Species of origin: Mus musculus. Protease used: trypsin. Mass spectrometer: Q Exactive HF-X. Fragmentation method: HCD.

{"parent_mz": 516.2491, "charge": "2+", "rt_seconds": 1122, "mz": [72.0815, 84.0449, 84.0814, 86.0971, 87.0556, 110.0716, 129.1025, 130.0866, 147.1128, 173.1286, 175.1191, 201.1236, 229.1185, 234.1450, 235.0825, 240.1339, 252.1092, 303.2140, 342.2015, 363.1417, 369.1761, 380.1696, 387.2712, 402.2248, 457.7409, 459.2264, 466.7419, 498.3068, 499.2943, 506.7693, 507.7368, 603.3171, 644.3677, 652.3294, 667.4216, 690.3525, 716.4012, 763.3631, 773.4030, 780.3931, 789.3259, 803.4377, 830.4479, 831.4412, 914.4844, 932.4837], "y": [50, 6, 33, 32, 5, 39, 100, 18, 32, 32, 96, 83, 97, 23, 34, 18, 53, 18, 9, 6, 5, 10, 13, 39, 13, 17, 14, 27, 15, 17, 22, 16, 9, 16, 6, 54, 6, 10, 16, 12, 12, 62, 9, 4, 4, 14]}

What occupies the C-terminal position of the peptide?
K, lysine.

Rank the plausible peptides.
NHQSPSFSK, high, 99%

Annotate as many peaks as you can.
imm(Q-17) at 84.0449, imm(K-17) at 84.0814, a1 at 87.0556, imm(H) at 110.0716, y1-18 at 129.1025, y1-17 at 130.0866, y1 at 147.1128, y2 at 234.1450, b2-17 at 235.0825, b2 at 252.1092, b3-17 at 363.1417, b3 at 380.1696, y8(2+) at 459.2264, precursor-17(2+) at 507.7368, y6 at 652.3294, y7-17 at 763.3631, y7 at 780.3931

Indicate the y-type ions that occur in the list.
y1, y2, y6, y7 and y8.

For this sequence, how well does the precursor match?
The mass error is +0.4 ppm, as the calculated m/z is 516.2489.

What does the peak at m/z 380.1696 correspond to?
You are looking at b3 at m/z 380.1696, which corresponds to the first 3 residues (NHQ), charge 1+.